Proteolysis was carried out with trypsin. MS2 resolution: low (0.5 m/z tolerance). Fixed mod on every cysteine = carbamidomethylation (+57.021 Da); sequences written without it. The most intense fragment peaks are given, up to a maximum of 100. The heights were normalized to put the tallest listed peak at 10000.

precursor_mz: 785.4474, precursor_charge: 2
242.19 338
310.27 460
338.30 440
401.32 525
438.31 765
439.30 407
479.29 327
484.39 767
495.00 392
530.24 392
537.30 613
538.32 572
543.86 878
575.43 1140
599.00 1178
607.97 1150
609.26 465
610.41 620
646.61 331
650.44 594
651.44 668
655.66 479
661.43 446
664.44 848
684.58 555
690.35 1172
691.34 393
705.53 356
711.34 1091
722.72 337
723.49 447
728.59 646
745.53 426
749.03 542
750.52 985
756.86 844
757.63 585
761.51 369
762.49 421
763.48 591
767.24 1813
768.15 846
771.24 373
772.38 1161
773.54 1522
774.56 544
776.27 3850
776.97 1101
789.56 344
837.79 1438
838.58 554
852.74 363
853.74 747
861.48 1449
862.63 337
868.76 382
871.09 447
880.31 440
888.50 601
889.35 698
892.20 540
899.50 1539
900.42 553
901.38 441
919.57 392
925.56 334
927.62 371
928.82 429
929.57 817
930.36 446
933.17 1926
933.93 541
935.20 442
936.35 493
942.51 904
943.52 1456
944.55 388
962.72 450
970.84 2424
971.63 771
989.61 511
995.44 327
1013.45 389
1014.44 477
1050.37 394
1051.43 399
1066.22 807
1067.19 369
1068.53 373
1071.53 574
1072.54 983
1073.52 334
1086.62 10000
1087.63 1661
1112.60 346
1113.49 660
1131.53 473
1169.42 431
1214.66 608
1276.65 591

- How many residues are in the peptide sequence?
  14 residues.

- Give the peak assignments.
  y5 = 575.43, y6 = 690.35, y7 = 789.56, y8 = 888.50, y9 = 989.61, y10 = 1086.62, y10 2+ = 543.86, y11 = 1214.66, y11 2+ = 607.97, b4 = 484.39, b9 = 995.44, b12 = 1276.65, y7-NH3 = 772.38, y10-H2O = 1068.53, y11-H2O 2+ = 599.00, b3-H2O = 338.30, b7-H2O = 763.48, b6-H2O or y12 2+ = 664.44, precursor-H2O 2+ = 776.27, y6 iso1 = 691.34, y10 iso1 = 1087.63

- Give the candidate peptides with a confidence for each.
  EIIQPTVVDPIAFK (firm)